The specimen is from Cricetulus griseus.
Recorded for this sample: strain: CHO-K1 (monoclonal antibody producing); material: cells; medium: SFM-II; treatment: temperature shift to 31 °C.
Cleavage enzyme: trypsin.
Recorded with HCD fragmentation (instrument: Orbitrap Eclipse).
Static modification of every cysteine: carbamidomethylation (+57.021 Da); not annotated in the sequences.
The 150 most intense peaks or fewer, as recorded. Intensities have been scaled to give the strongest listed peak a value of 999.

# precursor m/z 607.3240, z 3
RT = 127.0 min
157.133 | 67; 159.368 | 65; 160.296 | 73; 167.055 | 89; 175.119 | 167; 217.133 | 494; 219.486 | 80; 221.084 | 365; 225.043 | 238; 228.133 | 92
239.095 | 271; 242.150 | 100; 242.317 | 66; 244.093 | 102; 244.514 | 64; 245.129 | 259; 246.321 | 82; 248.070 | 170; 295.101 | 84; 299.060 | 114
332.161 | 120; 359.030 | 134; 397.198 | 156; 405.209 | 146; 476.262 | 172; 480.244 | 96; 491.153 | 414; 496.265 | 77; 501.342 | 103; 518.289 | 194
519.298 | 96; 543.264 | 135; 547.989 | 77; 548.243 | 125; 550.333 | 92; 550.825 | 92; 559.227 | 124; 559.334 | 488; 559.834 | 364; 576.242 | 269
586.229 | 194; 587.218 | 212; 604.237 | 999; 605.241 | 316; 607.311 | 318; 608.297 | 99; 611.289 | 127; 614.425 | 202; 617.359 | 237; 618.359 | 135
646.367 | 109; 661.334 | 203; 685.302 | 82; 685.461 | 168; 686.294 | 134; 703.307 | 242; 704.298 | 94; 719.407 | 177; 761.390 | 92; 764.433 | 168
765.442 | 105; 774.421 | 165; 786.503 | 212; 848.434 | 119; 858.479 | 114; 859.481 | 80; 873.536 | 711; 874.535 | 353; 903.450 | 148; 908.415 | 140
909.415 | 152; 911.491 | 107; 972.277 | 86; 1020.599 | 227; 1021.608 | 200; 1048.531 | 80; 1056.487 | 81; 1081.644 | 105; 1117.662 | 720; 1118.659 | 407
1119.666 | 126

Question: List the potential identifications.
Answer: SCENLVPFSTALQLLK
Probability: 0.99
Next best: none in contention

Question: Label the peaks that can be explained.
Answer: {"217.133": "internal-PF-CO", "228.133": "internal-NL", "242.150": "internal-LQ", "244.093": "internal-EN", "245.129": "internal-PF", "248.070": "b2", "332.161": "internal-PFS", "491.153": "b4", "501.342": "y4", "550.333": "y10-H2O^2", "550.825": "y10-NH3^2", "559.334": "y10^2", "559.834": "y10^2+i", "576.242": "a5", "586.229": "b5-H2O", "587.218": "b5-NH3", "604.237": "b5", "605.241": "b5+i", "614.425": "y5", "685.302": "b6-H2O", "685.461": "y6", "703.307": "b6", "786.503": "y7", "873.536": "y8", "874.535": "y8+i", "1020.599": "y9", "1021.608": "y9+i", "1117.662": "y10", "1118.659": "y10+i", "1119.666": "y10+2i"}
Another precursor seems to contribute: MPPAVDPAEFFVLTER [z=3] - y1 175.119, y3 405.209, b6 611.289, y5 617.359, y6 764.433, b9 908.415, y7 911.491